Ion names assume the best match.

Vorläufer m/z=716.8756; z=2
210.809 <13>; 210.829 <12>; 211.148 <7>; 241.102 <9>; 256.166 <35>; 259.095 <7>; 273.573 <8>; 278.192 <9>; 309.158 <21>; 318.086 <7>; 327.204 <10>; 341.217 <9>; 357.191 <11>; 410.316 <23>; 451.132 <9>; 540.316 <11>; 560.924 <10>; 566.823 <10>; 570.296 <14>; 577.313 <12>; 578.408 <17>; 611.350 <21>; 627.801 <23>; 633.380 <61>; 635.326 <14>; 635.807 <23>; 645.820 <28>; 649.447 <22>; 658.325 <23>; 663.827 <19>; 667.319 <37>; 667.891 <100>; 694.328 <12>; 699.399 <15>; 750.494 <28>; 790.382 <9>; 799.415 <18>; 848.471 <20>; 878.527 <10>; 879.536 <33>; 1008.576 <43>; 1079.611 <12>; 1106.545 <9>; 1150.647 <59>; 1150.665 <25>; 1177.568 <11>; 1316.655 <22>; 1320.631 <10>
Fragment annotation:
  410.316 y3 +PR[Label:13C(6)]K[Label:2H(4)]
  577.313 y4 +S[Phospho]
  848.471 y7 +TAV
  1106.545 y9 +EE
  1177.568 y10 +A
  256.166 b3 +LAA
  327.204 b4 +A
  578.408 y5-98
  649.447 y6-98
  750.494 y7-98
  879.536 y8-98
  1008.576 y9-98
  1079.611 y10-98
  540.316 y10-98(2+)
  1150.647 y11-98
  611.350 y12-98(2+)
  667.891 parent-98(2+)
  259.095 internal EE
Candidate: LAAAEETAVS[Phospho]PR[Label:13C(6)]K[Label:2H(4)]
How sure: 0.99
Could also be: none
PTMs: phosphorylation on S10, a heavy SILAC label on R12 and a SILAC label on K13; Error: -0.1 ppm; Cleavages seen: 5 of 12; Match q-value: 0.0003; Taxon: Homo sapiens; Precursor neutral mass: 1431.737 Da; Order not fixed by the main ion series: L1-A3, T7-V9, P11-K13

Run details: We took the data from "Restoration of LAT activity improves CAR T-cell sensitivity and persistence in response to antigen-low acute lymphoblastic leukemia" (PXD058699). The sample analysed here came from Homo sapiens. Protein digestion was performed with trypsin. The spectra were recorded on Q Exactive HF-X. Fragment peaks have been charge-reduced to 1+ wherever their charge could be determined.